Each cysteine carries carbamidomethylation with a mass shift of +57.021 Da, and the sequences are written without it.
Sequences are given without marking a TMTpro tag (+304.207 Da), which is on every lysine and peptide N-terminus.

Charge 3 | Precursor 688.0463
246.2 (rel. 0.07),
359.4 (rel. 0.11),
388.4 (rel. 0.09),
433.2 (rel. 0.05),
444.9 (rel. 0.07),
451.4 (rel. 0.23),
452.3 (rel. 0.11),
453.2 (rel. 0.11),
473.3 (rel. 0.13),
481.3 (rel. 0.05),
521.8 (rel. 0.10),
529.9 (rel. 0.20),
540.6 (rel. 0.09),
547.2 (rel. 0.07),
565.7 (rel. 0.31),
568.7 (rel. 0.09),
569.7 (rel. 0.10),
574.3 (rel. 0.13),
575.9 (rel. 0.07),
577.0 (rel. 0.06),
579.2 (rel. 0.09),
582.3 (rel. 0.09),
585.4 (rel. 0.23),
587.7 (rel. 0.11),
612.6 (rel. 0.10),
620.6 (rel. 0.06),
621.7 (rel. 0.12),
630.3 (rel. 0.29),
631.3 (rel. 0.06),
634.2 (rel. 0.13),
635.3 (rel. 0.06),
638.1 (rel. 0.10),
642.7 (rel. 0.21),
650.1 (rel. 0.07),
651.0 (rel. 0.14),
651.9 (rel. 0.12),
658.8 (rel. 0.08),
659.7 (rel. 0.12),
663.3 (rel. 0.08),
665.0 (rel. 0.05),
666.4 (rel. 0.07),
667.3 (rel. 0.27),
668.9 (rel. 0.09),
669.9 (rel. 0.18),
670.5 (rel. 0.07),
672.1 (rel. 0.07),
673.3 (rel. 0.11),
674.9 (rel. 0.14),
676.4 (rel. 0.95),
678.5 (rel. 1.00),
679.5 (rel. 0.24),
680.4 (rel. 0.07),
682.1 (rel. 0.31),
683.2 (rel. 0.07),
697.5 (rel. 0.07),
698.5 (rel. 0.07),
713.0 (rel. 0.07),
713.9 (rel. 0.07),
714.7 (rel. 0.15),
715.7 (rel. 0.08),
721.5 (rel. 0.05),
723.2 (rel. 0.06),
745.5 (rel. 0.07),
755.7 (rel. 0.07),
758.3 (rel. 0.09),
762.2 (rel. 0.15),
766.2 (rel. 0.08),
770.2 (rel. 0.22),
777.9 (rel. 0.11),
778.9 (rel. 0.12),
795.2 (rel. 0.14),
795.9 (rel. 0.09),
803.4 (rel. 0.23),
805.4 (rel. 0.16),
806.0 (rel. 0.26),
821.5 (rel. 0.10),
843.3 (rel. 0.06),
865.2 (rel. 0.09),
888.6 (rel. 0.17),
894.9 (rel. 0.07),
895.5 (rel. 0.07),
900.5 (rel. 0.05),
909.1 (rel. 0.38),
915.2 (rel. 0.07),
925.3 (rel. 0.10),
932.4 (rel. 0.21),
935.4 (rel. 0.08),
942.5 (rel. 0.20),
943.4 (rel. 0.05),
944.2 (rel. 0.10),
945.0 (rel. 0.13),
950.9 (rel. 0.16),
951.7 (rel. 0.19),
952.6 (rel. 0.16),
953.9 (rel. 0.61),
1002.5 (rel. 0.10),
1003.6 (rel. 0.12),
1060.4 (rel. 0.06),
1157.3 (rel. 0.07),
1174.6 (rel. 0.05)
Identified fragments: y2 +AR 246.2, y3 +L 359.4, y4 +N 473.3, y5 +T 574.3, y7 +DN 803.4, y8 +E 932.4, y10 +NQ 1174.6, y10++ 587.7, y14++ 806.0, b3 +FLL 678.5, b5 +PL 888.6, b7++ +NQ 565.7, b8++ +E 630.3, b11++ +DNT 795.9, b13++ +NL 909.1, b14++ +A 945.0, precursor-H2O+++ 682.1, b3 iso1 679.5
Candidate: FLLPLNQEDNTNLAR (very high, 99%)
Modifications: only the fixed ones; Matched intensity: 30%; Cleavages seen: 10 of 14; Observed mass: 2061.117 Da; Specificity: one end was not made by the enzyme

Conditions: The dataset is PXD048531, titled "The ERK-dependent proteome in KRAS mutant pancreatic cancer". Sample species: Homo sapiens. Sample details: material: cultured cells; health: pancreatic ductal adenocarcinoma (KRAS mutant); extract: total peptides (global proteome); multiplexed conditions: SCH772984 1 uM vs vehicle (DMSO), 1 h and 24 h; fraction: 15. The digestion used trypsin. Fragment spectra were generated by CID and measured on Orbitrap Fusion Lumos. Fragments were measured at unit resolution, so match them within 0.5 m/z.